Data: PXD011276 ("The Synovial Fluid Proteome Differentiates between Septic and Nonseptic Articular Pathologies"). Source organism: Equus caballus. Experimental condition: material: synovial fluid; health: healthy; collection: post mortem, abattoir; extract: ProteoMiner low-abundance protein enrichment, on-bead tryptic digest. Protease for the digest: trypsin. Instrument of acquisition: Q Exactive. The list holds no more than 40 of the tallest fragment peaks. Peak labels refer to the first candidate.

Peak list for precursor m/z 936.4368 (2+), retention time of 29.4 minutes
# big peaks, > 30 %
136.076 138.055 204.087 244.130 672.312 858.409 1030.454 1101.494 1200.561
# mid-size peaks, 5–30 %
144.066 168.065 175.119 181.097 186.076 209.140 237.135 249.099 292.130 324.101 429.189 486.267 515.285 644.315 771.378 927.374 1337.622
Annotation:
| m/z | ion |
|---|---|
| 1101.494 | y11+ |
| 136.076 | immonium Y |
| 1200.561 | y12+ |
| 244.130 | b3+ |
| 858.409 | y8+ |
| 672.312 | b6+ |
| 1030.454 | y10+ |
| 175.119 | y1+ |
| 1337.622 | y13+ |
| 644.315 | a6+ |
| 292.130 | internal YQ |
| 209.140 | internal HV-CO |
| 771.378 | b7+ |
| 237.135 | internal HV |
| 429.189 | internal YQH |
Sequence: SGVYQHVAGDMMGGHAVR (90%)
PTMs: none
Molecular formula: C78H122N26O24S2
Monoisotopic mass: 1870.8567 Da
Explained intensity: 67%
Cleavages seen: 7 of 17
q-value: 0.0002
Stretches of unproven order: S1-V3, Y4-Q5, G9-D10, M11-V17